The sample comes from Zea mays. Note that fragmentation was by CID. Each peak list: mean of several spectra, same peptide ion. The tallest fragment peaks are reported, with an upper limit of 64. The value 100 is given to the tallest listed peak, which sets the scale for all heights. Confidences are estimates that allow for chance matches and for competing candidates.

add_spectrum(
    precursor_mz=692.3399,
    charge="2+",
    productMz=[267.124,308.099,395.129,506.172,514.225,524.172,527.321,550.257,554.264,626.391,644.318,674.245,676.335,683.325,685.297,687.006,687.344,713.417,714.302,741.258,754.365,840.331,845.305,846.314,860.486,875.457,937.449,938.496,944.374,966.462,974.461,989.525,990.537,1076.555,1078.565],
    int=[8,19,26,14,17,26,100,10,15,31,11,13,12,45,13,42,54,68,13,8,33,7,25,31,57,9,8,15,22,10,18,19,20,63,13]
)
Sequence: C(cam)FSEFSVPLAAR
How sure: secure
Mods: carbamidomethylation on C1
Elemental formula: C62H94N16O18S
Theoretical neutral mass: 1382.6653 Da
Bond coverage: 6 of 11
Stretches of unproven order: C1-F2, P8-R12
Fragment assignments: 527.321 [y5], 626.391 [y6], 713.417 [y7], 860.486 [y8], 989.525 [y9], 1076.555 [y10], 308.099 [b2], 395.129 [b3], 524.172 [b4], 683.325 [precursor-H2O²⁺], 990.537 [y9 isotope]